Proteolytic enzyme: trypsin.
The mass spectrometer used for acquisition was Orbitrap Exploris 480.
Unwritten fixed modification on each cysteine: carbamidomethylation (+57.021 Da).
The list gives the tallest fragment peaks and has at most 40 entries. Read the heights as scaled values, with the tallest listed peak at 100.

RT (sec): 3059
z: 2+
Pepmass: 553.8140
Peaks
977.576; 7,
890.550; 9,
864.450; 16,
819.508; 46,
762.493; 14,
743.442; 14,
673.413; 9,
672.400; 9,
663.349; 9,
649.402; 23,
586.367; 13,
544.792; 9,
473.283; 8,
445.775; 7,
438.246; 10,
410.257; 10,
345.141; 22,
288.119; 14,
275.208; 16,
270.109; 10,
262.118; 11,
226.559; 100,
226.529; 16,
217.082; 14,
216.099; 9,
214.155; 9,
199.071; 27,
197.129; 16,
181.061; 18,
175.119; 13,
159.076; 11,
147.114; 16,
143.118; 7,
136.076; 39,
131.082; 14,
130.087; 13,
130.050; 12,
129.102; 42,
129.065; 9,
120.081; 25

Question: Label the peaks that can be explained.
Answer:
m/z 147.11: y1 +K
m/z 275.21: y2 +K
m/z 649.40: y5 +FNI
m/z 762.49: y6 +L
m/z 819.51: y7 +G
m/z 410.26: y7++
m/z 890.55: y8 +A
m/z 445.78: y8++
m/z 977.58: y9 +S
m/z 130.05: b1 +(+42.01)-S
m/z 217.08: b2 +S
m/z 288.12: b3 +A
m/z 345.14: b4 +G
m/z 129.10: y1-H2O
m/z 130.09: y1-NH3
m/z 199.07: b2-H2O
m/z 270.11: b3-H2O
m/z 129.07: int AG
m/z 131.08: int SA-CO
m/z 159.08: int SA
m/z 216.10: int SAG
m/z 262.12: int FN
m/z 120.08: F immonium

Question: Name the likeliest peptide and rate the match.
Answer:
1. (+42.01)-SSAGLFNIKK, high, 99%

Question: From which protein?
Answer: DUF962-domain-containing protein (FOMPIDRAFT_1015111, S8FX60, Fomitopsis schrenkii), residues 2 to 11.

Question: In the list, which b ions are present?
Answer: b1, b2, b3 and b4.